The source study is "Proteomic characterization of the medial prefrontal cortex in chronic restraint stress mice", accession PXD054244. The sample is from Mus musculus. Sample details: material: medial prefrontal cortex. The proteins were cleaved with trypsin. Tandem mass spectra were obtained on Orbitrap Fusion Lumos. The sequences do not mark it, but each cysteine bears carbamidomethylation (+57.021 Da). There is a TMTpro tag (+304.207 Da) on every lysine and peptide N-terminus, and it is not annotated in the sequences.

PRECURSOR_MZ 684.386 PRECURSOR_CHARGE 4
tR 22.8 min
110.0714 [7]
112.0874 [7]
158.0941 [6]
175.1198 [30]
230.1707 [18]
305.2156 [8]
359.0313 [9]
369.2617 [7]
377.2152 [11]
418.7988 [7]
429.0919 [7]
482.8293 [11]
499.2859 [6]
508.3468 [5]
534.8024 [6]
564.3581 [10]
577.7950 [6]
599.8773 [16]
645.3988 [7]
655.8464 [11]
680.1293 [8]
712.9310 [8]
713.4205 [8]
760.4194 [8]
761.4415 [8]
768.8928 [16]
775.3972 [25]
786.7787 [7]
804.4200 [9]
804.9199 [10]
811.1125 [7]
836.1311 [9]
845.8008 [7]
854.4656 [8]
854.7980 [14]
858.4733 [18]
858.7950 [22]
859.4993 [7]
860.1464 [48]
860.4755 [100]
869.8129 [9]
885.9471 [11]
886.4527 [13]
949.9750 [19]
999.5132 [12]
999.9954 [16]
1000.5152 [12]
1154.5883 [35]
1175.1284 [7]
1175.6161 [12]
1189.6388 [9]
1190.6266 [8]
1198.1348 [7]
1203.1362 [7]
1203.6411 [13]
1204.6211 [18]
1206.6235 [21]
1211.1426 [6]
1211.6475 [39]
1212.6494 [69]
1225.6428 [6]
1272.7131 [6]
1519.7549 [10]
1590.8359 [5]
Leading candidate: KVQYAPERPGPQPTAETTR
Estimated confidence: 99%
Alternative assignments: none
Elemental formula: C108[13C]14H198N30[15N]4O36; Monoisotopic mass: 2733.5059 Da; Bond coverage: 11 of 18; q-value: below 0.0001; Residues whose order the peaks leave open: P6-E7, P9-G10, P11-Q12, P13-E16
Fragment ions: [(1154.5883, "y11"), (175.1198, "y1"), (775.3972, "y7"), (949.9750, "y17++"), (768.8928, "y14++"), (599.8773, "b5++"), (886.4527, "y16++ 13C"), (1000.5152, "y9"), (999.5132, "y18++"), (482.8293, "b3++"), (655.8464, "y12++"), (885.9471, "y16++"), (377.2152, "y3"), (804.9199, "y15++ 13C"), (564.3581, "b4++"), (1519.7549, "y14-NH3"), (804.4200, "y15++"), (680.1293, "prec-NH3++++"), (305.2156, "whole tag"), (712.9310, "b7++"), (112.0874, "imm R-NH3"), (859.4993, "b10-NH3++"), (418.7988, "b2++"), (369.2617, "b1++"), (786.7787, "b16+++"), (577.7950, "y11++"), (158.0941, "y1-NH3")]